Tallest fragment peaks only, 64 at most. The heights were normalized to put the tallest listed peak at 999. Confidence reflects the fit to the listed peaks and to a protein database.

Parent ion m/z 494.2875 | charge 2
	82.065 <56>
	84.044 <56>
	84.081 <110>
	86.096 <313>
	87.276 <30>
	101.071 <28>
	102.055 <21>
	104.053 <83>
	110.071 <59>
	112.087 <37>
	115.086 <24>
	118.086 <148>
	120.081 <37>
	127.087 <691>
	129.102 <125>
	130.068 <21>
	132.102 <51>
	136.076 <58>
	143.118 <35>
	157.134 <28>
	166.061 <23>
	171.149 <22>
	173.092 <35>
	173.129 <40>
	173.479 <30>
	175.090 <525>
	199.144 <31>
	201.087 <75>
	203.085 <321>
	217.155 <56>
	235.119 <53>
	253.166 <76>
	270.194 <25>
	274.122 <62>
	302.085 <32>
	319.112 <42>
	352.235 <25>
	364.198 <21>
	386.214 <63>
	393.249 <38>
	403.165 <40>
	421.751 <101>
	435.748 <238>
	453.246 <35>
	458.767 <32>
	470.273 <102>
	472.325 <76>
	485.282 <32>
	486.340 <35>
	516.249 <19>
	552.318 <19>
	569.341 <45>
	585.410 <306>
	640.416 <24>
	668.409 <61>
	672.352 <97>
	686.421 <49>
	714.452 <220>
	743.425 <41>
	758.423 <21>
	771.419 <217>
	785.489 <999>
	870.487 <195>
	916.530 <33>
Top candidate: AMAELRVVV (99%)
Formula: C43H78N12O12S
Monoisotopic mass: 986.5583 Da
Share of listed intensity explained: 68%
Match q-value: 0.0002
Source protein: Ultra-long-chain fatty acid omega-hydroxylase (CYP4F22, Q6NT55)
Taxon: Homo sapiens
Residues whose order the peaks leave open: none
Fragment assignments: y1 = 118.086 | y2 = 217.155 | y4 = 472.325 | y5 = 585.410 | y6 = 714.452 | y7 = 785.489 | y7^2 = 393.249 | y8 = 916.530 | y8^2 = 458.767 | b2 = 203.085 | b3 = 274.122 | b4 = 403.165 | b5 = 516.249 | b6 = 672.352 | b7 = 771.419 | b7^2 = 386.214 | b8 = 870.487 | b8^2 = 435.748 | y2-H2O = 199.144 | a2 = 175.090 | a7 = 743.425 | p-H2O^2 = 485.282 | internal AE-CO = 173.092 | internal AE = 201.087 | internal LR = 270.194 | internal AELR = 470.273 | imm. E-H2O = 84.044 | imm. L/I = 86.096 | imm. E = 102.055 | imm. M = 104.053 | imm. R-NH3 = 112.087

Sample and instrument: Organism(s): Homo sapiens. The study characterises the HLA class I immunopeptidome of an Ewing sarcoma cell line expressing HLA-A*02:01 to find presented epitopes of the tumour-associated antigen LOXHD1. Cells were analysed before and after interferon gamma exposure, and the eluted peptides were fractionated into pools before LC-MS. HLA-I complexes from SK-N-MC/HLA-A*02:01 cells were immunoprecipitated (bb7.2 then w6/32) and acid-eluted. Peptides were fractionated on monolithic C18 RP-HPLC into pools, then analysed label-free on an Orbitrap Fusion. Sample conditions: run type: fraction series; strain: SK-N-MC expressing HLA-A*02:01; material: cells; health: Ewing sarcoma; treatment: interferon gamma; dose: 100 IU/mL; time: 24 h; extract: HLA class I peptides (bb7.2 immunoprecipitation); fraction: 4. Which protease was used? None; the peptides were measured undigested. Mass spectrometer Orbitrap Fusion, fragmentation HCD.